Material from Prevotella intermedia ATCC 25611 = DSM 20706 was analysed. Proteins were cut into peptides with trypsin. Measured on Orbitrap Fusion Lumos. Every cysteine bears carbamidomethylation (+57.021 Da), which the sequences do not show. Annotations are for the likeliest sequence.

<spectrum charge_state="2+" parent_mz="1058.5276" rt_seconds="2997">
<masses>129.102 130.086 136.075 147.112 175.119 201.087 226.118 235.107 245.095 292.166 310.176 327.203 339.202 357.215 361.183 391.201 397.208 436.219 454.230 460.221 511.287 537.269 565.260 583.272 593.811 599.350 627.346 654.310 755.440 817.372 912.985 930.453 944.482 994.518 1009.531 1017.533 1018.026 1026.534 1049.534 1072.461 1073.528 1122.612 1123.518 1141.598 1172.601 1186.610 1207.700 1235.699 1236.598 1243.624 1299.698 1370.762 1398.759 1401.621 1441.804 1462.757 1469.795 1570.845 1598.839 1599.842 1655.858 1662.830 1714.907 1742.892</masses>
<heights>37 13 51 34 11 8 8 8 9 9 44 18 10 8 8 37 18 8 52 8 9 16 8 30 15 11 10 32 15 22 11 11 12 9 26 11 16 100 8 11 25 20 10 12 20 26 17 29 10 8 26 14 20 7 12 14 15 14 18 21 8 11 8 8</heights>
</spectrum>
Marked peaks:
  147.112 y1 +K
  310.176 y2 +Y
  397.208 y3 +S
  454.230 y4 +G
  583.272 y5 +E
  654.310 y6 +A
  817.372 y7 +Y
  930.453 y8 +L
  1243.624 y11 +AEL
  627.346 b5
  944.482 b8 +M[+15.9949]VA
  1073.528 b9 +E
  537.269 b9²⁺
  1186.610 b10 +L
  593.811 b10²⁺
  1299.698 b11 +L
  1462.757 b12 +Y
  1662.830 b14 +AE
  129.102 y1-H2O
  130.086 y1-NH3
  292.166 y2-H2O
  436.219 y4-H2O
  565.260 y5-H2O
  1009.531 b9-CH4SO
  1122.612 b10-CH4SO
  1235.699 b11-CH4SO
  1398.759 b12-CH4SO
  1469.795 b13-CH4SO
  1598.839 b14-CH4SO
  1655.858 b15-CH4SO
  1742.892 b16-CH4SO
  599.350 a5
  1026.534 precursor-CH4SO²⁺
  1049.534 precursor-H2O²⁺
  201.087 int(AE)
  235.107 int(YA)
  136.075 imm Y
  1599.842 b14-CH4SO+i
Best hit: IDRLEM[+15.9949]VAELLYAEGSYK
How sure: 90%
Calculated monoisotopic mass: 2115.0558 Da
Residues the ladder does not order: I1-E5, M6-V7